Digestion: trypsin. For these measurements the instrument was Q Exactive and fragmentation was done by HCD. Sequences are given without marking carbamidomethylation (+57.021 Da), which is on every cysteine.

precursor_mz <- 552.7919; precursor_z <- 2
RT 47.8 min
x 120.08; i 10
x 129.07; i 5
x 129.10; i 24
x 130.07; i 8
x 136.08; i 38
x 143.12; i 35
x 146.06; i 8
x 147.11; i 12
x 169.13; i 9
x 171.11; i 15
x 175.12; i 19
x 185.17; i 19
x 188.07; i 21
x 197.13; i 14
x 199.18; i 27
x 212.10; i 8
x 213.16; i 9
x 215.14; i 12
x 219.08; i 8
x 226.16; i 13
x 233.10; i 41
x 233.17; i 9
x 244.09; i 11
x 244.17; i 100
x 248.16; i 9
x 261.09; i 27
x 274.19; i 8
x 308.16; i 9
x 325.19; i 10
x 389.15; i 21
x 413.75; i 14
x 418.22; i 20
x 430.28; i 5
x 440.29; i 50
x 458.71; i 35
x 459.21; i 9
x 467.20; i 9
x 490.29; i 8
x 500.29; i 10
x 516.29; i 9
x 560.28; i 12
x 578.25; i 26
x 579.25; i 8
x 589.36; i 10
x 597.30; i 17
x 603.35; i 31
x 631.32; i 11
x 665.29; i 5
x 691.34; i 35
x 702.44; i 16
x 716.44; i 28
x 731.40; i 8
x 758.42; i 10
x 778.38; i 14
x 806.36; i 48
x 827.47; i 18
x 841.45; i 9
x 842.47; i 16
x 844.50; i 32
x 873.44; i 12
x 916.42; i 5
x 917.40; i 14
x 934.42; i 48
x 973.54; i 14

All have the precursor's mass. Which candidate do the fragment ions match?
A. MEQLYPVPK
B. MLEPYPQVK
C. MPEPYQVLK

Option A. Count the b and y ions that match: 10 for A, 3 for B and 3 for C.

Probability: 0.99
Peak labels: 147.11 is y1; 244.17 is y2; 440.29 is y4; 603.35 is y5; 716.44 is y6; 844.50 is y7; 973.54 is y8; 261.09 is b2; 389.15 is b3; 665.29 is b5; 129.10 is y1-H2O; 226.16 is y2-H2O; 827.47 is y7-NH3; 233.10 is a2; 136.08 is Imm-Y
Looks chimeric with: NPLFDAAQAR (2+), giving 175.12 is y1; 212.10 is b2; 325.19 is b3; 516.29 is y5; 631.32 is y6; 778.38 is y7